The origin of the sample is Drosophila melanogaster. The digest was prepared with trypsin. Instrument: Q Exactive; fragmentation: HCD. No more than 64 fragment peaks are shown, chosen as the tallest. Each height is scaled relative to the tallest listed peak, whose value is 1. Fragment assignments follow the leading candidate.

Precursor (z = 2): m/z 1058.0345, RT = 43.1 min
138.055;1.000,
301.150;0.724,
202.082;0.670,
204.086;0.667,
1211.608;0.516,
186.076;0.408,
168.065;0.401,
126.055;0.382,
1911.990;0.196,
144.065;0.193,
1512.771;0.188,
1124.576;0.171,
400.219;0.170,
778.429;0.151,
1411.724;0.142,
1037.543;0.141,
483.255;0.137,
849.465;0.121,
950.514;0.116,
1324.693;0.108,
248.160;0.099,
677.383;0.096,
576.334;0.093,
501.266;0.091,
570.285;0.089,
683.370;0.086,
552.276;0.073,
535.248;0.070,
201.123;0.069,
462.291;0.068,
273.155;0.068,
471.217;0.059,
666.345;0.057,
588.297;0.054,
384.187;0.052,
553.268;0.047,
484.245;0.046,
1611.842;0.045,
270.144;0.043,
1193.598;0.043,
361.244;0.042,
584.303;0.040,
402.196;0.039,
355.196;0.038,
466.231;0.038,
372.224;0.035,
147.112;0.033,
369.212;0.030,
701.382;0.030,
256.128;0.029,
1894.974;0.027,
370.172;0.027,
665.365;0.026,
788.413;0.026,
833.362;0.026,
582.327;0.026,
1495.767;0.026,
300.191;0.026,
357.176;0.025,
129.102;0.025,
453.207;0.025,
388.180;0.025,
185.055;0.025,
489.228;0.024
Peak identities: y1 +K (147.112), y2 +T (248.160), y3 +I (361.244), y4 +T (462.291), y5 +N (576.334), y6 +T (677.383), y7 +T (778.429), y8 +A (849.465), y9 +T (950.514), y10 +S (1037.543), y11 +S (1124.576), y12 +S (1211.608), y13 +I (1324.693), y14 +S (1411.724), y15 +T (1512.771), y16 +V (1611.842), b2 +SN (202.082), b3 +V (301.150), b4 +V (400.219), b5 +T (501.266), b6 +S (588.297), b7 +I (701.382), b8 +S (788.413), y1-H2O (129.102), y12-H2O (1193.598), b2-NH3 (185.055), b5-H2O (483.255), b6-H2O (570.285), b7-H2O (683.370), a3 (273.155), a4 (372.224), HexNAc fragment (138.055), HexNAc fragment (144.065), HexNAc-2H2O (168.065), HexNAc-H2O (186.076), HexNAc (204.086), Y0 (1911.990), VT internal (201.123), VVT internal (300.191), ATTN internal (388.180)
First choice: SNVVTSISSSTATTNTITK + O-linked sugar of composition HexNAc1 (+203.079 Da) (site open)
Probability: 0.90
Measured neutral mass: 2114.054 Da